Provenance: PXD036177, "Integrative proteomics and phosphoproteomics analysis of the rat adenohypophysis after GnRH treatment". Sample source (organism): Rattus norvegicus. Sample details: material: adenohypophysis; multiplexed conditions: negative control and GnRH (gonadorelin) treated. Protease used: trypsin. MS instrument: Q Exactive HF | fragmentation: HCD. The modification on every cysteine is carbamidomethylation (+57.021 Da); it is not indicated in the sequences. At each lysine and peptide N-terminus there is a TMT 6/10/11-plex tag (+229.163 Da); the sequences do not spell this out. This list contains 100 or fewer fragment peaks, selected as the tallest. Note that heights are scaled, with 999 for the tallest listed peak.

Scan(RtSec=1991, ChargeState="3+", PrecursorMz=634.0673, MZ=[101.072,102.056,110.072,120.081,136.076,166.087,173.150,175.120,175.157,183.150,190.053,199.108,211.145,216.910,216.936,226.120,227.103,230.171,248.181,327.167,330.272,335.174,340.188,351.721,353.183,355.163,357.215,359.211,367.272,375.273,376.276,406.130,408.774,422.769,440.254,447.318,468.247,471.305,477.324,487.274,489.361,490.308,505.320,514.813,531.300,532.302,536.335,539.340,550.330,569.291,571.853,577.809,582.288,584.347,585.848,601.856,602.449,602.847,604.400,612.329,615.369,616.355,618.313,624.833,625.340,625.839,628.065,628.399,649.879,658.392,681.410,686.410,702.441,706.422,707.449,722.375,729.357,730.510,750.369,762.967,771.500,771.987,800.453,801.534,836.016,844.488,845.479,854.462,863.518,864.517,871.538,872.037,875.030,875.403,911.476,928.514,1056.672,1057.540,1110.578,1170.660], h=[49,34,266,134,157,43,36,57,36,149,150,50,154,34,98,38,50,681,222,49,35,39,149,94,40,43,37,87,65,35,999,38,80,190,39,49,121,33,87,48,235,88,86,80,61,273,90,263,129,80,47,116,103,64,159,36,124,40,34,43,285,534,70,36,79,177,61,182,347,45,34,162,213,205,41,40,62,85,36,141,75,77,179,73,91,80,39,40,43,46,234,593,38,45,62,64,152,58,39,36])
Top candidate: EQKPSAAQLLK
Estimated confidence: confident, 99%
Close rivals: none close
Modified residues: only the fixed ones | Molecular formula: C77[13C]12H153N18[15N]3O23 | Calculated monoisotopic mass: 1899.1762 Da | Precursor error: +2.0 ppm | Measured neutral mass: 1899.180 Da
Annotation:
| m/z | ion |
|---|---|
| 101.072 | immonium Q |
| 102.056 | immonium E |
| 230.171 | cleaved tag |
| 327.167 | internal PSAA |
| 359.211 | b1 |
| 376.276 | y1 |
| 422.769 | b3 2+ |
| 471.305 | y7-H2O 2+ |
| 487.274 | b2 |
| 489.361 | y2 |
| 514.813 | b5 2+ |
| 550.330 | b6 2+ |
| 585.848 | b7 2+ |
| 602.449 | y3 |
| 628.065 | precursor-H2O 3+ |
| 628.399 | precursor-NH3 3+ |
| 649.879 | b8 2+ |
| 706.422 | b9 2+ |
| 730.510 | y4 |
| 762.967 | b10 2+ |
| 771.500 | y10 2+ |
| 801.534 | y5 |
| 1056.672 | y8 |